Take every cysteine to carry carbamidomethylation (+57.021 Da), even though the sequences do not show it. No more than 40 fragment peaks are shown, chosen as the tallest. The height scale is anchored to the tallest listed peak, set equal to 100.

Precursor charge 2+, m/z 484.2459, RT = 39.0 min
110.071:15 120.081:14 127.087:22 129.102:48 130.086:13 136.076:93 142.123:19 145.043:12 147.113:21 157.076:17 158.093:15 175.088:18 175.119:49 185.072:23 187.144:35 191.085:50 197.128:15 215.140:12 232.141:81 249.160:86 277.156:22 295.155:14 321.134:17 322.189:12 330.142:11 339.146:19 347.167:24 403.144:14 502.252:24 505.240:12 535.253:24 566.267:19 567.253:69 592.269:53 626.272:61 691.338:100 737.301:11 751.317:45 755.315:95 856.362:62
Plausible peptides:
1. YIVSASGDR	0.99
Modifications: none
Monoisotopic mass: 966.4771 Da
Precursor error: +0.2 ppm
Matched intensity: 34%
Bonds covered: 5 of 8
Neutral mass: 966.477 Da
Order taken from the database: Y1-I2, A5-S6, G7-D8
Matched peaks:
136.08	imm Y
158.09	y1-NH3
175.12	y1
249.16	a2
277.16	b2
330.14	y3-NH3
347.17	y3
505.24	y5
592.27	y6
691.34	y7

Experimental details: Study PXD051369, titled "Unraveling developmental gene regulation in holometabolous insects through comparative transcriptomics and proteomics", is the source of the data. Organism: Bombyx mori. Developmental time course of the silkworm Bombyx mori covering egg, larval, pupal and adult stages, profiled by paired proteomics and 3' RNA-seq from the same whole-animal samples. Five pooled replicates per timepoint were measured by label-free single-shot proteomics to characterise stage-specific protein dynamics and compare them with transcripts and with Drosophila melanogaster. Protease for the digest: trypsin. The mass spectrometer used was Orbitrap Exploris 480, with HCD as the fragmentation method.